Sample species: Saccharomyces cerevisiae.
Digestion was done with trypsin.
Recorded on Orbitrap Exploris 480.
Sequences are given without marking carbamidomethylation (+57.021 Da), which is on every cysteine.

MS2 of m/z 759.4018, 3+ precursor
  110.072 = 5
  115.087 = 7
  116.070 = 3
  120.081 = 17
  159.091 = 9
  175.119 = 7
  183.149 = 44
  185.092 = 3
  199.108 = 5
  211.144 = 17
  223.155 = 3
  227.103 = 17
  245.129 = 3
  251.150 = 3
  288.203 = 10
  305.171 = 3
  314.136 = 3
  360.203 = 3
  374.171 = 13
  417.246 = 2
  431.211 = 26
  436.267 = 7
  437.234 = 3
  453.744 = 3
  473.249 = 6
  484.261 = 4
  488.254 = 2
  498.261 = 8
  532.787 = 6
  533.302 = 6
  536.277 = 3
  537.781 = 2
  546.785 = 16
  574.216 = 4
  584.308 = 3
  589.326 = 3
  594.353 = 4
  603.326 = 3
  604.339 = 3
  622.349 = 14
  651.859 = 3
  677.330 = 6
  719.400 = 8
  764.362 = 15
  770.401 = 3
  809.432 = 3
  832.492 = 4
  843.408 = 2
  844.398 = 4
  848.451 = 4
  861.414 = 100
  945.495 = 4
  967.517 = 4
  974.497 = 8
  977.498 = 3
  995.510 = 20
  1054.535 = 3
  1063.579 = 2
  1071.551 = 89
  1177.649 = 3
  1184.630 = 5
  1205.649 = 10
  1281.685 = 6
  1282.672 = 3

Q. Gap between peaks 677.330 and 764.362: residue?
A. The observed gap, 87.032, agrees with the residue mass of serine (S), 87.032.

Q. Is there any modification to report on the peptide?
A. No, nothing to report.

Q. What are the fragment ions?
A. 175.119 [y1 +R] | 288.203 [y2 +I] | 417.246 [y3 +E] | 677.330 [y5 +EM] | 764.362 [y6 +S] | 861.414 [y7 +P] | 431.211 [y7 2+] | 974.497 [y8 +L] | 1071.551 [y9 +P] | 536.277 [y9 2+] | 1184.630 [y10 +L] | 1281.685 [y11 +P] | 436.267 [b4] | 622.349 [b5 +W] | 719.400 [b6 +P] | 360.203 [b6 2+] | 995.510 [b8 +EF] | 498.261 [b8 2+] | 546.785 [b9 2+ +P] | 1205.649 [b10 +L] | 603.326 [b10 2+] | 651.859 [b11 2+ +P] | 374.171 [y6-NH3 2+] | 843.408 [y7-H2O] | 584.308 [y10-NH3 2+] | 770.401 [y13-H2O 2+] | 305.171 [b3-H2O] | 604.339 [b5-H2O] | 537.781 [b9-H2O 2+] | 594.353 [a5] | 967.517 [a8] | 1177.649 [a10] | 183.149 [internal PL-CO] | 185.092 [internal PS] | 199.108 [internal PE-CO] | 211.144 [internal PL] | 223.155 [internal HI-CO] | 227.103 [internal PE] | 245.129 [internal FP] | 251.150 [internal HI] | 314.136 [internal PSE] | 574.216 [internal PSEME] | 110.072 [H immonium] | 120.081 [F immonium] | 159.091 [W immonium]

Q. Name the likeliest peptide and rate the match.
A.
* GKHIWPEFPLPLPSEMEIR [99%]

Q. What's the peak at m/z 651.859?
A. The ion observed at m/z 651.859 is b11 2+. It represents the first 11 residues (GKHIWPEFPLP), charge 2+.

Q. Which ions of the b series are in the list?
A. b4, b5, b6, b8, b9, b10 and b11.

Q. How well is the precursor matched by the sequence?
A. The error is +0.5 ppm, given a calculated m/z of 759.4014.

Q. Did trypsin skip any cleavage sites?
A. 1 (after K2).